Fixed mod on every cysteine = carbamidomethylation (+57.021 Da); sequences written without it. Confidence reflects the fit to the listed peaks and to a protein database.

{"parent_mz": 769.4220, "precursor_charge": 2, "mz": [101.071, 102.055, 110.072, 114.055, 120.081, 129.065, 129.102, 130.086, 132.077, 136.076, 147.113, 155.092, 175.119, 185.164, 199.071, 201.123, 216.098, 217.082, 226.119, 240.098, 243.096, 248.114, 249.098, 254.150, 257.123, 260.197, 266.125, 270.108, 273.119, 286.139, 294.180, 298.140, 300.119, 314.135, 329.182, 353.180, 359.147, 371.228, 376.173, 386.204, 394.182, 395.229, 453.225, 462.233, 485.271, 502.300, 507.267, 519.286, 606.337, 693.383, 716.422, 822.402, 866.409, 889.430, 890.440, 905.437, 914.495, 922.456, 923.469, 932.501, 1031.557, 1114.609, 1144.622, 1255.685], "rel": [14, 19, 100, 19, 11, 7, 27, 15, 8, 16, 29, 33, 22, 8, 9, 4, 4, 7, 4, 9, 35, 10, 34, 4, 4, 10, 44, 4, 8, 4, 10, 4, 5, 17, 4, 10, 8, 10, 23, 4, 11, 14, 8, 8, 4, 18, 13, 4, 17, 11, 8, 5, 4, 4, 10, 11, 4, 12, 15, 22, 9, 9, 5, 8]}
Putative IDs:
- HQQLVSETINQIK 0.99
Mods: none; Precursor error: +2.2 ppm; Intensity explained: 61%; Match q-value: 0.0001; Protein match: Cullin-1 (cul-1, V5IP38); Residues: 729-741; Protein's organism: Neurospora crassa
Peak labels:
ion	m/z
immonium Q	101.071
immonium E	102.055
immonium H	110.072
y1-H2O	129.102
y1-NH3	130.086
y1	147.113
int(SE-H2O)	199.071
int(SE)	217.082
b2-H2O	248.114
b2-NH3	249.098
int(QQ)	257.123
y2	260.197
b2	266.125
int(TIN)	329.182
y3-NH3	371.228
b3-H2O	376.173
b3	394.182
b8-H2O++	453.225
b8++	462.233
y4-NH3	485.271
y4	502.300
b4	507.267
b5	606.337
y6	716.422
b7	822.402
b8-H2O	905.437
y8-H2O	914.495
b8	923.469
y8	932.501
y9	1031.557
y11-NH3	1255.685

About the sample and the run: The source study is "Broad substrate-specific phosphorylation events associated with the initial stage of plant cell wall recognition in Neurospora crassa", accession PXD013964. Source species: Neurospora crassa. Recorded for this sample: strain: FGSC 2489; genotype: wild type; medium: Vogel's salts, pre-grown on 2% sucrose; treatment: glucomannodextrins; dose: 2 mM; time: 2 minute. Proteins were subjected to digestion with trypsin. What were the spectra measured on? Q Exactive.